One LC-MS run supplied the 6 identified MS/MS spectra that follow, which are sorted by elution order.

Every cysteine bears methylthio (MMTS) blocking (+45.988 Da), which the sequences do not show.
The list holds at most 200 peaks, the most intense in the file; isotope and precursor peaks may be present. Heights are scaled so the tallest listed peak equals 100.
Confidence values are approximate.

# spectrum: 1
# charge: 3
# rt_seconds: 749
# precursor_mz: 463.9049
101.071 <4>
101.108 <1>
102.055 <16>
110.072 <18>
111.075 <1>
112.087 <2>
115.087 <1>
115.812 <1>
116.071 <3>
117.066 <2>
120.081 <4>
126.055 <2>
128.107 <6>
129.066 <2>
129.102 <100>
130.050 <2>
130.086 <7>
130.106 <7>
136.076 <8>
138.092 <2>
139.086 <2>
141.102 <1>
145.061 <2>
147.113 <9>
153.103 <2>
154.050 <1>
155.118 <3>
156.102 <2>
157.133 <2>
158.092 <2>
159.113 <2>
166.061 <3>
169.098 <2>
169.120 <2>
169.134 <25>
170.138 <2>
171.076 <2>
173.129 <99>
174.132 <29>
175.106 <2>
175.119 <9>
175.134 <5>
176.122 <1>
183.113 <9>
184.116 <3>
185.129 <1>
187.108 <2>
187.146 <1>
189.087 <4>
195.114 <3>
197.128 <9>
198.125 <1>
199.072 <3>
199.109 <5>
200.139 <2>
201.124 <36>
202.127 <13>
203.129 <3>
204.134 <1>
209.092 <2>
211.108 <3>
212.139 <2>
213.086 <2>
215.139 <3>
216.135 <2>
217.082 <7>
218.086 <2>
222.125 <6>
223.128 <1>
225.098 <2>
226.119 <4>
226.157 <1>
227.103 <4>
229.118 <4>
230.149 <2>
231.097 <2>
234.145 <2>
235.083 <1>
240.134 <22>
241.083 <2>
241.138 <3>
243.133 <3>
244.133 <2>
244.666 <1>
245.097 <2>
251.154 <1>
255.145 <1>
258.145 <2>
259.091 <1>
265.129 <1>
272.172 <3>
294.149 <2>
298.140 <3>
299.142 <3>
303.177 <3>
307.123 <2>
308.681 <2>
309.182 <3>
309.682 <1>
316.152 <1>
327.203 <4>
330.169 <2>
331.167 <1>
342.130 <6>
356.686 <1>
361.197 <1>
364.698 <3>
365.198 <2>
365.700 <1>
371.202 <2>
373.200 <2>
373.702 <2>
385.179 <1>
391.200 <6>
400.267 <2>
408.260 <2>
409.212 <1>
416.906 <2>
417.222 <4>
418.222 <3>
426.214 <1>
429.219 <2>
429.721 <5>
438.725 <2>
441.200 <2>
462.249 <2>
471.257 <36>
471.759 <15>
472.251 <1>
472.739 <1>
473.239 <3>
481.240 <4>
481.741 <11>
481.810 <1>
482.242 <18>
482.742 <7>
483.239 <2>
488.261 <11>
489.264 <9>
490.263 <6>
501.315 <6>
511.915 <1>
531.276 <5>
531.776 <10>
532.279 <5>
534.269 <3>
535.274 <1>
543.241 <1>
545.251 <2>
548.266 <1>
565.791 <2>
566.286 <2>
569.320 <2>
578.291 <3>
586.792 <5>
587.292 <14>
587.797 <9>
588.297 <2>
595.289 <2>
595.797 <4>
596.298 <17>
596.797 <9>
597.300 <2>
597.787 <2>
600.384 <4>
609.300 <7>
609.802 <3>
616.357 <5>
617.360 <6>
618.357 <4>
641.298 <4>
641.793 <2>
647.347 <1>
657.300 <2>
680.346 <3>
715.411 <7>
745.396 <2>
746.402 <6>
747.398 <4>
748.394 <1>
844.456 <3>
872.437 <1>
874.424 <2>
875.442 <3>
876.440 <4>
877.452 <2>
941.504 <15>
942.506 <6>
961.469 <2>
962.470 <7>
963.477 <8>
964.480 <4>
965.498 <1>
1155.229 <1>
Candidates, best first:
  SLEVSEEKANQR [firm]
Matched intensity: 27%
Bond coverage: 10 of 11
Peak labels: 101.071 [immonium Q], 101.108 [immonium K], 102.055 [immonium E], 112.087 [immonium R-NH3], 158.092 [y1-NH3+], 173.129 [a2+], 174.132 [a2+ M+1], 175.119 [y1+], 175.134 [a2+ M+2], 176.122 [y1+ M+1], 183.113 [b2-H2O+], 184.116 [b2-H2O+ M+1], 201.124 [b2+], 202.127 [b2+ M+1], 203.129 [b2+ M+2], 298.140 [internal EVS-H2O], 303.177 [y2+], 308.681 [y5++], 316.152 [internal EVS], 330.169 [b3+], 373.200 [y6++], 417.222 [y3+], 481.240 [y8++], 488.261 [y4+], 586.792 [y10-NH3++], 595.289 [y10++], 616.357 [y5+], 745.396 [y6+], 874.424 [y7+], 961.469 [y8+]

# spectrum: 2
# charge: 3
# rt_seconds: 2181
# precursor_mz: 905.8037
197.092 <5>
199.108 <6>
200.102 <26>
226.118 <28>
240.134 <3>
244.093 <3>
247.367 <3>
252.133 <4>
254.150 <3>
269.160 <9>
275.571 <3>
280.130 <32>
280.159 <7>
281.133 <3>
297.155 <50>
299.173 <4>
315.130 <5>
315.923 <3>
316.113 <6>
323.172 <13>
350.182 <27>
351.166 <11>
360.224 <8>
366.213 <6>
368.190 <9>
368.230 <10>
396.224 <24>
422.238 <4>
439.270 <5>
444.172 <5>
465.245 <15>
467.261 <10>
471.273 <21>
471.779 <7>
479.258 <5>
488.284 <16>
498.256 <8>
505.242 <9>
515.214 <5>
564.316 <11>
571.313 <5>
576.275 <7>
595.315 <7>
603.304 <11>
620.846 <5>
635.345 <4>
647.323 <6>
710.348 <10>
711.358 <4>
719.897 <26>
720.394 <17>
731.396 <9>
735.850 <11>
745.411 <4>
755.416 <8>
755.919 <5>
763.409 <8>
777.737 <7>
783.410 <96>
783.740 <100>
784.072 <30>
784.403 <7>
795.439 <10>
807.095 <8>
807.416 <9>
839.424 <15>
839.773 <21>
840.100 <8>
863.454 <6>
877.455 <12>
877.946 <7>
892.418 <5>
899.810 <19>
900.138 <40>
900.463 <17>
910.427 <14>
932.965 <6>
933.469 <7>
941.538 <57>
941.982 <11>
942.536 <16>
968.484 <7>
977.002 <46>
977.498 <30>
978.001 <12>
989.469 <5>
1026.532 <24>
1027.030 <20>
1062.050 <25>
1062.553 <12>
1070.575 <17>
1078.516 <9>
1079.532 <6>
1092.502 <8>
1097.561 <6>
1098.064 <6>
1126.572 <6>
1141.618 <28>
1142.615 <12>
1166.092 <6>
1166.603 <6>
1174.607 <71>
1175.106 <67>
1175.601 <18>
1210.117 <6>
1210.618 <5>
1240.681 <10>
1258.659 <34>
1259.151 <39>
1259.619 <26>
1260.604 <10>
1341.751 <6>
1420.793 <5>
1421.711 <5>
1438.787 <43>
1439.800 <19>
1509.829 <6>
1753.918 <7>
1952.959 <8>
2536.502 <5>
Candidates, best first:
  QAPAPGAAVAQDEAPTVAEPLKDQNVK [firm]
Matched intensity: 71%
Bond coverage: 20 of 26
Peak labels: 199.108 [internal PT], 200.102 [b2+], 226.118 [internal APG], 240.134 [internal APA], 244.093 [internal QD], 269.160 [a3+], 280.130 [b3-NH3+], 281.133 [b3-NH3+ M+1], 297.155 [b3+], 299.173 [internal VAQ], 315.130 [internal AQD], 316.113 [internal DEA], 323.172 [internal PAPG], 350.182 [b4-H2O+], 351.166 [b4-NH3+], 360.224 [y3+], 366.213 [y6++], 368.190 [b4+], 396.224 [internal PGAAV], 444.172 [internal AQDE], 465.245 [b5+], 467.261 [internal PGAAVA], 471.273 [y8++], 471.779 [y8++ M+1], 488.284 [y4+], 498.256 [internal PTVAE], 505.242 [b6-NH3+], 571.313 [y10++], 576.275 [b7-NH3+], 603.304 [y5+], 620.846 [y11++], 647.323 [b8-NH3+], 719.897 [y13++], 720.394 [y13++ M+1], 731.396 [y6+], 745.411 [b9-H2O+], 755.416 [y14++], 755.919 [y14++ M+1], 763.409 [b9+], 877.455 [y16++], 899.810 [prec-H2O+++], 900.138 [prec-NH3+++], 932.965 [y17-NH3++], 933.469 [y17-NH3++ M+1], 941.538 [y8+], 942.536 [y8+ M+1], 968.484 [y18-NH3++], 977.002 [y18++], 977.498 [y18++ M+1], 978.001 [y18++ M+2], 1026.532 [y19++], 1027.030 [y19++ M+1], 1062.050 [y20++], 1062.553 [y20++ M+1], 1070.575 [y9+], 1097.561 [y21++], 1098.064 [y21++ M+1], 1141.618 [y10+], 1142.615 [y10+ M+1], 1166.092 [y23-NH3++], 1166.603 [y23-NH3++ M+1], 1174.607 [y23++], 1175.106 [y23++ M+1], 1175.601 [y23++ M+2], 1210.117 [y24++], 1210.618 [y24++ M+1], 1240.681 [y11+], 1258.659 [y25++], 1259.151 [y25++ M+1], 1259.619 [b14-H2O+], 1260.604 [b14-NH3+], 1341.751 [y12+], 1420.793 [y13-H2O+], 1438.787 [y13+], 1439.800 [y13+ M+1], 1509.829 [y14+], 1753.918 [y16+], 1952.959 [y18+]

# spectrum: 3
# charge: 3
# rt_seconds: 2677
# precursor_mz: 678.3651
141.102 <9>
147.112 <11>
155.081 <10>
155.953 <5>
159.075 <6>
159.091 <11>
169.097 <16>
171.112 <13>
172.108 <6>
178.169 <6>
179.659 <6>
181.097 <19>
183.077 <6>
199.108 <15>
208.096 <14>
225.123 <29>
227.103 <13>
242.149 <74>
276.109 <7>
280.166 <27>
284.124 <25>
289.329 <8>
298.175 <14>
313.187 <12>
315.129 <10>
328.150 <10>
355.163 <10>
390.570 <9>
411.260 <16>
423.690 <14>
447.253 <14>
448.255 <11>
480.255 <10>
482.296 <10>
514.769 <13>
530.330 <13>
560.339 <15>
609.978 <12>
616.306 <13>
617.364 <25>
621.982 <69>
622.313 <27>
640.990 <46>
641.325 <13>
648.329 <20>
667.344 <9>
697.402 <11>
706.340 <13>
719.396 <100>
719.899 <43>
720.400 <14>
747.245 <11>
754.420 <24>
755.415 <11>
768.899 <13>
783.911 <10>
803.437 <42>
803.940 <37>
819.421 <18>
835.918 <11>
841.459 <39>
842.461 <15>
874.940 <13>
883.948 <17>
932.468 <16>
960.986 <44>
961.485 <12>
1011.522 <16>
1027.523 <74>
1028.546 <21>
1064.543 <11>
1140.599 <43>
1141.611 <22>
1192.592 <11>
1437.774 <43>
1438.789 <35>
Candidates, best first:
  IQADPAPTVIWSHSGVQVK [firm]
Matched intensity: 57%
Bond coverage: 11 of 18
Peak labels: 141.102 [internal PA-CO], 147.112 [y1+], 159.091 [immonium W], 169.097 [internal PA], 171.112 [internal PT-CO], 181.097 [internal PT-H2O], 199.108 [internal PT], 225.123 [b2-NH3+], 242.149 [b2+], 280.166 [internal PTV-H2O], 284.124 [internal ADP], 298.175 [internal PTV], 313.187 [b3+], 315.129 [internal QAD], 355.163 [internal ADPA], 411.260 [internal PTVI], 530.330 [y5+], 617.364 [y6+], 719.396 [y13++], 719.899 [y13++ M+1], 720.400 [y13++ M+2], 754.420 [y7+], 803.437 [y15++], 803.940 [y15++ M+1], 841.459 [y8+], 842.461 [y8+ M+1], 1027.523 [y9+], 1140.599 [y10+], 1141.611 [y10+ M+1], 1437.774 [y13+], 1438.789 [y13+ M+1]

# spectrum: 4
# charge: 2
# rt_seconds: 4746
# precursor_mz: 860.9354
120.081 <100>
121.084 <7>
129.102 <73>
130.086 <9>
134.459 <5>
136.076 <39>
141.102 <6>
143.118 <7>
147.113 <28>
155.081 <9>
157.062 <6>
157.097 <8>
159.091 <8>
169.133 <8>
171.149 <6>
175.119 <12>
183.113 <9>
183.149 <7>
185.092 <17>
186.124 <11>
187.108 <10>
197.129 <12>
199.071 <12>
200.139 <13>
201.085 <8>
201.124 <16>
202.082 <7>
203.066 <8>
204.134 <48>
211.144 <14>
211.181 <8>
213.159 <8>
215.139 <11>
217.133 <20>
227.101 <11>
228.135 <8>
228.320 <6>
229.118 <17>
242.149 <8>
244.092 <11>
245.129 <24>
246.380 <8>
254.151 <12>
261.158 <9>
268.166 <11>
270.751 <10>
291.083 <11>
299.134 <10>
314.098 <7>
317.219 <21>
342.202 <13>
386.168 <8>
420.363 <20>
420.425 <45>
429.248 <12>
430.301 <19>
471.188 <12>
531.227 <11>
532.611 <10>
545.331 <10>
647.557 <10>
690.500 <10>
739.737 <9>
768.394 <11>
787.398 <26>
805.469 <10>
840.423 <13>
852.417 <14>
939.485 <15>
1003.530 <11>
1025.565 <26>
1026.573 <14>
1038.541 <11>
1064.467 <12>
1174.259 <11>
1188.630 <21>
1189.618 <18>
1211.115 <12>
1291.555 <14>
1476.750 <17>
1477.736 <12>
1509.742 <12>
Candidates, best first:
  FPSNSYGYFLDLLGK [firm]
Matched intensity: 50%
Bond coverage: 10 of 14
Peak labels: 120.081 [immonium F], 121.084 [immonium F M+1], 129.102 [y1-H2O+], 130.086 [y1-NH3+], 136.076 [immonium Y], 147.113 [y1+], 186.124 [y2-H2O+], 187.108 [y2-NH3+], 204.134 [y2+], 217.133 [a2+], 245.129 [b2+], 299.134 [internal PSN], 317.219 [y3+], 342.202 [internal LDL], 386.168 [internal PSNS], 430.301 [y4+], 471.188 [internal SYGY], 531.227 [internal YGYF], 545.331 [y5+], 787.398 [y14++], 805.469 [y7+], 852.417 [prec-NH3++], 1025.565 [y9+], 1026.573 [y9+ M+1], 1188.630 [y10+], 1291.555 [b11+], 1476.750 [y13+]

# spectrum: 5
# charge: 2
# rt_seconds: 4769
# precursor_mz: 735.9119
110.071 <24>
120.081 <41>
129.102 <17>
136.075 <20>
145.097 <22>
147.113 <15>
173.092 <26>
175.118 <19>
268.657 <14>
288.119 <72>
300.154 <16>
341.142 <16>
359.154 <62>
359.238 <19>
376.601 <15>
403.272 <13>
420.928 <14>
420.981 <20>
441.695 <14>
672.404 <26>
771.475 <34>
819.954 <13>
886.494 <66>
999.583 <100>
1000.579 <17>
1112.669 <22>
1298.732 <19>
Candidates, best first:
  TADAIIDVALEAIR [firm]
Matched intensity: 71%
Bond coverage: 9 of 13
Peak labels: 145.097 [a2+], 173.092 [b2+], 175.118 [y1+], 288.119 [b3+], 300.154 [internal DAI], 341.142 [b4-H2O+], 359.154 [b4+], 359.238 [y3+], 672.404 [y6+], 771.475 [y7+], 886.494 [y8+], 999.583 [y9+], 1000.579 [y9+ M+1], 1112.669 [y10+], 1298.732 [y12+]

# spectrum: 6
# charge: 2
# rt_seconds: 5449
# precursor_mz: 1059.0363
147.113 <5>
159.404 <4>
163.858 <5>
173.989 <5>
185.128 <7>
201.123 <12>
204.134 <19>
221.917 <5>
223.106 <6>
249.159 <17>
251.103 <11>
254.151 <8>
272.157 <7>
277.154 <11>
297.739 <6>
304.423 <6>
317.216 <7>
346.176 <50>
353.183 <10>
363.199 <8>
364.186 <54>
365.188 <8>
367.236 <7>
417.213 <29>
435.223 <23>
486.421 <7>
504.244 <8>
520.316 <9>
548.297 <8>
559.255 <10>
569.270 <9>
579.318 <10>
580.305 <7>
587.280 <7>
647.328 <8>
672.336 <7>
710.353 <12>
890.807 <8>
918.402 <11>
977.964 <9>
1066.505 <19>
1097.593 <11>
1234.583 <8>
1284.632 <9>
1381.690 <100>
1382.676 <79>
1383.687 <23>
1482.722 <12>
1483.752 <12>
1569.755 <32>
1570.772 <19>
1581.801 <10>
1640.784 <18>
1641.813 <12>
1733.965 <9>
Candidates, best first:
  LSYLASTPAFDQIMDFLGK [firm]
Matched intensity: 63%
Bond coverage: 13 of 18
Peak labels: 147.113 [y1+], 185.128 [internal LA], 201.123 [b2+], 204.134 [y2+], 223.106 [internal SY-CO], 249.159 [internal YL-CO], 251.103 [internal SY], 277.154 [internal YL], 317.216 [y3+], 346.176 [b3-H2O+], 364.186 [b3+], 365.188 [b3+ M+1], 417.213 [internal TPAF], 435.223 [internal SYLA], 504.244 [internal FDQI], 520.316 [a5+], 548.297 [b5+], 579.318 [y5+], 672.336 [internal PAFDQI], 710.353 [y6+], 1066.505 [y9+], 1284.632 [y11+], 1381.690 [y12+], 1482.722 [y13+], 1569.755 [y14+], 1570.772 [y14+ M+1], 1640.784 [y15+]

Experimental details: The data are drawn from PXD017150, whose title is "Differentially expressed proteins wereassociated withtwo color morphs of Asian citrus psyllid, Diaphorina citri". The sample material stems from Diaphorina citri. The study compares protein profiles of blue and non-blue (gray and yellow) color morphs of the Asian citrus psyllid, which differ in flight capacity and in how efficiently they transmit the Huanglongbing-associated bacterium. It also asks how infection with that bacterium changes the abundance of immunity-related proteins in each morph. Protein digestion was performed with trypsin. The experiment used Q Exactive as its mass spectrometer.